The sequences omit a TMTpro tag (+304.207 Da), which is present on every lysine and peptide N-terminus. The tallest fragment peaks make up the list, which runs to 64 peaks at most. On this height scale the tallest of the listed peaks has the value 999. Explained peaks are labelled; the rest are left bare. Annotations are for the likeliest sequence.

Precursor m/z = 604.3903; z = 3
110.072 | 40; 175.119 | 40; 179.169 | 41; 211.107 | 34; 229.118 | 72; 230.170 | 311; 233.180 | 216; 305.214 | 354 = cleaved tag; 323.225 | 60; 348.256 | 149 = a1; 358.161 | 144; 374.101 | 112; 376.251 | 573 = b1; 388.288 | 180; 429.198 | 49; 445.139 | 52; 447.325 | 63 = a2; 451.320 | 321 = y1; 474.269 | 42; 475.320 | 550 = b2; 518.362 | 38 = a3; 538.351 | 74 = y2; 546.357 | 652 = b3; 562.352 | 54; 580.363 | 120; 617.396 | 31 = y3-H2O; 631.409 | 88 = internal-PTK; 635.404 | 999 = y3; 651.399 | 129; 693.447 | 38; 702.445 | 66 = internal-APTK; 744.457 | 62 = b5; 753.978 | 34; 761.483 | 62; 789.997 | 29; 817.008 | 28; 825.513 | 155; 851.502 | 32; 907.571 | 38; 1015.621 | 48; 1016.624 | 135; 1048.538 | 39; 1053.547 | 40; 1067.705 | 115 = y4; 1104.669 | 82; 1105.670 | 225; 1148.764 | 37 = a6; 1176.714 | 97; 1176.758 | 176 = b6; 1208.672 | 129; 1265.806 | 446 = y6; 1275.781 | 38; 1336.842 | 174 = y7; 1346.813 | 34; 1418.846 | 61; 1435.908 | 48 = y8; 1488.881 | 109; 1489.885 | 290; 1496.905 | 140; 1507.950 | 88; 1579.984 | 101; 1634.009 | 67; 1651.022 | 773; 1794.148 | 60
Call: AVAPTKPSK
Confidence in the match: 0.99
Other possibilities: nothing close
Precursor mass error: -0.4 ppm
Cleavages seen: 7 of 8
Source protein: Filamin-A (Flna, Q8BTM8)
Location: 1061-1069
Species: Mus musculus
Observed mass: 1810.149 Da
Order taken from the database: P4-T5

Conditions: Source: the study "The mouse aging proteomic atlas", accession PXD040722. Source species: Mus musculus. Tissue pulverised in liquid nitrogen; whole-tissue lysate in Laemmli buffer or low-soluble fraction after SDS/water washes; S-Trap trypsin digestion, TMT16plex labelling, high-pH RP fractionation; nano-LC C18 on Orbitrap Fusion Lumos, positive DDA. Recorded for this sample: strain: C57BL/6J; genotype: wild type; mixed in run: ages 6, 15, 24 and 30 months. Digestion enzyme: trypsin. Instrument of acquisition: Orbitrap Fusion Lumos.